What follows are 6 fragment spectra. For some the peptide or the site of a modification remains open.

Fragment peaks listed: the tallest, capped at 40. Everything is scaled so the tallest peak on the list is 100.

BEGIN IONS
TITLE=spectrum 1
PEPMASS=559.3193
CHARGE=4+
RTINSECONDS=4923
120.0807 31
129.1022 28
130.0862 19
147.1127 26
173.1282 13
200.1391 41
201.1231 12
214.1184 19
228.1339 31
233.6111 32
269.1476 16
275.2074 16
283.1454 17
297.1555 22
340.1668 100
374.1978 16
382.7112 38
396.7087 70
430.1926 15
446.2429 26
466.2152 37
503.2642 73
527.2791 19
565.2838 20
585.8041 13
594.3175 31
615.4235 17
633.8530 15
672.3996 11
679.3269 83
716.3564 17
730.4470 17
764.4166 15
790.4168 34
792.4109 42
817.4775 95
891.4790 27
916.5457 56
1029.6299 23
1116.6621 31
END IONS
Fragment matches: 147.1127 (y1 +K) | 275.2074 (y2 +K) | 615.4235 (y5 +VQI) | 730.4470 (y6 +D) | 817.4775 (y7 +S) | 916.5457 (y8 +V) | 1029.6299 (y9 +L) | 1116.6621 (y10 +S) | 672.3996 (y12++ +NL) | 466.2152 (b3 +[Carbamidomethyl]-RHD) | 233.6111 (b3++) | 565.2838 (b4 +V) | 283.1454 (b4++) | 679.3269 (b5 +N) | 340.1668 (b5++) | 792.4109 (b6 +I) | 396.7087 (b6++) | 891.4790 (b7 +V) | 446.2429 (b7++) | 503.2642 (b8++ +N) | 129.1022 (y1-H2O) | 130.0862 (y1-NH3) | 594.3175 (b10-H2O++) | 764.4166 (a6) | 173.1282 (internal-LS-CO) | 200.1391 (internal-NI-CO) | 201.1231 (internal-LS) | 214.1184 (internal-VN) | 228.1339 (internal-NI) | 430.1926 (internal-SDVQ)
Top candidate: [Carbamidomethyl]-RHDVNIVNLSLVSDVQIKK [50%] or RH[Carbamidomethyl]DVNIVNLSLVSDVQIKK [20%] or something else [30%]
Positional isomers that this scan does not fully resolve.

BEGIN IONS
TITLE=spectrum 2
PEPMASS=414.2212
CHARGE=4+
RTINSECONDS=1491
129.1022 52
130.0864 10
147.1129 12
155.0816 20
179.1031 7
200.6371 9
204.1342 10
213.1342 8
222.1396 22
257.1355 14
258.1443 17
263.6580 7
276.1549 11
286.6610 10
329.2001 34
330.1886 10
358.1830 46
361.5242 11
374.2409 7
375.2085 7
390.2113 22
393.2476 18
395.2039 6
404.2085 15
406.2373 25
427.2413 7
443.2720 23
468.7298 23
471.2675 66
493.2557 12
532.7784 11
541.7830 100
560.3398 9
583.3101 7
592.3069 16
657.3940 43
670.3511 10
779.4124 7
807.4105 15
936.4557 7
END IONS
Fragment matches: 147.1129 (y1 +K) | 276.1549 (y2 +E) | 493.2557 (y8++) | 541.7830 (y9++ +P) | 361.5242 (y9+++) | 592.3069 (y10++ +T) | 395.2039 (y10+++) | 257.1355 (b2 +[Carbamyl]-GR) | 358.1830 (b3 +T) | 471.2675 (b4 +I) | 286.6610 (b5++ +T) | 129.1022 (y1-H2O) | 130.0864 (y1-NH3) | 258.1443 (y2-H2O) | 532.7784 (y9-H2O++) | 330.1886 (a3) | 443.2720 (a4) | 670.3511 (internal-PVRTES)
Top candidate: [Carbamyl]-GRTITPVRTESHEK [85%] or something else [15%]
Monoisotopic mass: 1652.8594 Da
Error: -2.3 ppm
Cleavages seen: 7 of 13
Protein's organism: Trichoplusia ni

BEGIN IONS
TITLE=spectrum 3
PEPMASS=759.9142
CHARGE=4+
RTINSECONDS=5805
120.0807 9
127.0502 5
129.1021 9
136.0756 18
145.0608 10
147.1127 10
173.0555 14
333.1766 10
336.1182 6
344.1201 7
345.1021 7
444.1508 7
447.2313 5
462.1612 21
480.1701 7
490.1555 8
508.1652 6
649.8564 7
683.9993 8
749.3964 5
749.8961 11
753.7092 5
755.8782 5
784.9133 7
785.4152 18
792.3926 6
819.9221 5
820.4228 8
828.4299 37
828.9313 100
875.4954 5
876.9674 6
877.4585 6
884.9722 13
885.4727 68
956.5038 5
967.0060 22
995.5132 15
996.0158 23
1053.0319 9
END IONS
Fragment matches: no ion series assigned
Top candidate: unidentified

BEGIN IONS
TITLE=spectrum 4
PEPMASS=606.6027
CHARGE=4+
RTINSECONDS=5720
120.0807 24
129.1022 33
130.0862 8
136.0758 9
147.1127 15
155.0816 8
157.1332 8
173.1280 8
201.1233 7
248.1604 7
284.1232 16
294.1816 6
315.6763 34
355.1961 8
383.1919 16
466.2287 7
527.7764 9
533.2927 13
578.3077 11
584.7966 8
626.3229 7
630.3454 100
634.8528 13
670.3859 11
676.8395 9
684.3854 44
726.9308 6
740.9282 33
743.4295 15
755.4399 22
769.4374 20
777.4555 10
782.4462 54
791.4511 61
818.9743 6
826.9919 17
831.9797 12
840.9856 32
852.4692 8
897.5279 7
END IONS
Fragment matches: 147.1127 (y1 +K) | 248.1604 (y2 +T) | 533.2927 (y5 +GEV) | 630.3454 (y6 +P) | 315.6763 (y6++) | 743.4295 (y7 +L) | 755.4399 (b6) | 578.3077 (b9++ +ERD) | 634.8528 (b10++ +I) | 684.3854 (b11++ +V) | 740.9282 (b12++ +I) | 791.4511 (b13++ +T) | 840.9856 (b14++ +V) | 897.5279 (b15++ +L) | 130.0862 (y1-NH3) | 782.4462 (b13-H2O++) | 831.9797 (b14-H2O++) | 129.1022 (a1) | 155.0816 (internal-PG) | 173.1280 (internal-TV-CO) | 201.1233 (internal-TV) | 284.1232 (internal-PGE) | 383.1919 (internal-PGEV)
Top candidate: [Carbamidomethyl]-VIRTLDERDIVITVLPGEVTK [45%] or VIRTLD[Carbamidomethyl]ERDIVITVLPGEVTK [10%] or something else [45%]
Positional isomers that this scan does not fully resolve.

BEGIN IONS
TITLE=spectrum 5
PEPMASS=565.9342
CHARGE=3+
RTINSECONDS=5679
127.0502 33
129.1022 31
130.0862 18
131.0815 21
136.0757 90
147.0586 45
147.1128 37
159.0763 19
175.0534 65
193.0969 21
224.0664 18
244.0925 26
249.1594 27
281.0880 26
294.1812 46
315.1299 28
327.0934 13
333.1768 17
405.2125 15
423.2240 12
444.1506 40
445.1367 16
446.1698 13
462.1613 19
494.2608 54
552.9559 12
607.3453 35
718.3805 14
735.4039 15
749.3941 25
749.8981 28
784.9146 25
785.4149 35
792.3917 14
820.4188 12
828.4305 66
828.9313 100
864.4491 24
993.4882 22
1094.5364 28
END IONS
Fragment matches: 147.1128 (y1 +K) | 294.1812 (y2 +F) | 423.2240 (y3 +E) | 494.2608 (y4 +A) | 607.3453 (y5 +I) | 735.4039 (y6 +Q) | 864.4491 (y7 +E) | 993.4882 (y8 +E) | 1094.5364 (y9 +T) | 175.0534 (b1 +[Carbamyl]-M) | 129.1022 (y1-H2O) | 130.0862 (y1-NH3) | 405.2125 (y3-H2O) | 718.3805 (y6-NH3) | 147.0586 (a1) | 315.1299 (internal-ADQ)
Top candidate: [Carbamyl]-MADQLTEEQIAEFK [75%] or something else [25%]

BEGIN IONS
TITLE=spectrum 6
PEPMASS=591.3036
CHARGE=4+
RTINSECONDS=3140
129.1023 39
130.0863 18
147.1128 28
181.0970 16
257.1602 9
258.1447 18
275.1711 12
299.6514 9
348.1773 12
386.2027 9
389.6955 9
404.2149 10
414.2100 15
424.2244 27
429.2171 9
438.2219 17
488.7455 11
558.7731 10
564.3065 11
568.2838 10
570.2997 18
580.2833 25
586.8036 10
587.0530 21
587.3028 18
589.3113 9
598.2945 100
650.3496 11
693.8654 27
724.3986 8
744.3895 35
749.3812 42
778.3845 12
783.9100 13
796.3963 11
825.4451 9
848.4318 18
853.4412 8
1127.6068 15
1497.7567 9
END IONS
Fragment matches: 147.1128 (y1 +K) | 275.1711 (y2 +Q) | 404.2149 (y3 +E) | 1127.6068 (y9) | 564.3065 (y9++) | 650.3496 (y11++ +AT) | 693.8654 (y12++ +S) | 783.9100 (y14++ +PT[Dehydrated]) | 414.2100 (b4) | 598.2945 (b6 +PS) | 299.6514 (b6++) | 348.1773 (b7++ +P) | 796.3963 (b8 +T) | 488.7455 (b10++ +PT[Dehydrated]) | 129.1023 (y1-H2O) | 130.0863 (y1-NH3) | 257.1602 (y2-H2O) | 258.1447 (y2-NH3) | 386.2027 (y3-H2O) | 580.2833 (b6-H2O) | 778.3845 (b8-H2O) | 389.6955 (b8-H2O++) | 438.2219 (b9-H2O++) | 558.7731 (b12-H2O++) | 570.2997 (a6) | 586.8036 (precursor-H2O++++) | 587.0530 (precursor-NH3++++) | 181.0970 (internal-PT[Dehydrated]) | 724.3986 (internal-PLRLED) | 587.3028 (precursor-NH3++++ iso1)
Top candidate: GAREPSPTPT[Dehydrated]SATPLRLEDEQK [35%] or GAREPSPT[Dehydrated]PTSATPLRLEDEQK [30%] or something else [35%]
Positional isomers that this scan does not fully resolve.

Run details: This one is from Trichoplusia ni. Sample conditions: strain: High Five cells; material: purified recombinant human UBR4/KCMF1/CALM1 complex with copurified insect proteins; extract: HisTrap affinity and size-exclusion purification. The enzyme used for digestion was trypsin. The instrument was Orbitrap Exploris 480, and the fragmentation method was HCD.